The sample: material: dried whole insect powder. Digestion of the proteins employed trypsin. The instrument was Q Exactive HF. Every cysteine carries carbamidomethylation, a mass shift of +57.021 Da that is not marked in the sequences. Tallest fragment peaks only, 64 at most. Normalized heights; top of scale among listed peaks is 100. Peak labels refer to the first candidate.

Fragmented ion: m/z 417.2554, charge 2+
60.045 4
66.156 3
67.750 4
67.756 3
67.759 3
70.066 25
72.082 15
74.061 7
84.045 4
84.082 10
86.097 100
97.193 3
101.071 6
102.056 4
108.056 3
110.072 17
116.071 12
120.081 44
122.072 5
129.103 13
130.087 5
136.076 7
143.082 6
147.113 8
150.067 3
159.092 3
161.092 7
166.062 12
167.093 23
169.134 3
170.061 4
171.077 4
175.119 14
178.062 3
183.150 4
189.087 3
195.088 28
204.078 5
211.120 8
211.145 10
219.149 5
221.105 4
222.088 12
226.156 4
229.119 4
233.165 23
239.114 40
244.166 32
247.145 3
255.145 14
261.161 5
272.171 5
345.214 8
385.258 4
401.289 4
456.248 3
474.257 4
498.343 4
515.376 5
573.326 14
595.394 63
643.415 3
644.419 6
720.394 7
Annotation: y1 (175.119), y2 (272.171), y3 (385.258), y4 (498.343), y5 (595.394), b2 (239.114), y2-NH3 (255.145), b2-H2O (221.105), a1 (74.061), a2 (211.120), int PL-CO (183.150), int PL (211.145), P immonium (70.066), L/I immonium (86.097), H immonium (110.072)
Sequence: THPLLPR
ID confidence: 98%
Molecular formula: C38H64N12O9 | Calculated mass: 832.4919 Da | Explained intensity: 44% | Backbone bonds with an ion: 5 of 6 | Protein: Vitellogenin B (A0A4Y5R7W2) | Precursor neutral mass: 832.496 Da